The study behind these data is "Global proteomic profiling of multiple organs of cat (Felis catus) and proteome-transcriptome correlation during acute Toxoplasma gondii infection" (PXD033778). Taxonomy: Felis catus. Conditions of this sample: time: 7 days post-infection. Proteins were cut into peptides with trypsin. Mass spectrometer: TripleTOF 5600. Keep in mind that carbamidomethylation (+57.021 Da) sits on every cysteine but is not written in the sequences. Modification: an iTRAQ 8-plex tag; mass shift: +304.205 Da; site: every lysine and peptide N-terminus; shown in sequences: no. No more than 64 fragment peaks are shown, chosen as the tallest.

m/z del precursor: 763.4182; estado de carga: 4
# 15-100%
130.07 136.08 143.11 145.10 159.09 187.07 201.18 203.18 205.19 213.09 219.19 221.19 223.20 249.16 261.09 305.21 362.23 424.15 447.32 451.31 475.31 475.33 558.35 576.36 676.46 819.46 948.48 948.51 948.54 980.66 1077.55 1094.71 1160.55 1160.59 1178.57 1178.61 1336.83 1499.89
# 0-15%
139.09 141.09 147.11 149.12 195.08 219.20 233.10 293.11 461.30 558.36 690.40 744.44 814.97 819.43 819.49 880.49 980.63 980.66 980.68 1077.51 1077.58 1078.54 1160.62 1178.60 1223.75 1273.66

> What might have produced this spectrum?
  GITWGEETLMEYLENPKK (secure)

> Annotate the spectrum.
imm Y (136.08) | imm W (159.09) | int. GE (187.07) | int. ME-CO (233.10) | int. ME (261.09) | int. EY (293.11) | intact tag (305.21) | b1+ (362.23) | int. MEY (424.15) | a2+ (447.32) | y1+ (451.31) | b2+ (475.31) | b3-H2O+ (558.35) | b3+ (576.36) | b4-H2O+ (744.44) | y8++ (814.97) | b5+ (819.46) | y9++ (880.49) | b6+ (948.51) | y3+ (980.68) | b7+ (1077.55) | y4+ (1094.71) | b8-H2O+ (1160.59) | b8+ (1178.60) | y5+ (1223.75) | b9-H2O+ (1273.66) | y6+ (1336.83) | y7+ (1499.89)

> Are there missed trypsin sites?
1 left uncut: after K17.

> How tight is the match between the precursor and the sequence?
The deviation from the calculated m/z of 763.4213 is -4.1 ppm.

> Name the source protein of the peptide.
Cytochrome c (CYCS, P62894, Bos taurus), residues 57 to 74 (other genes whose proteins hold it: 1).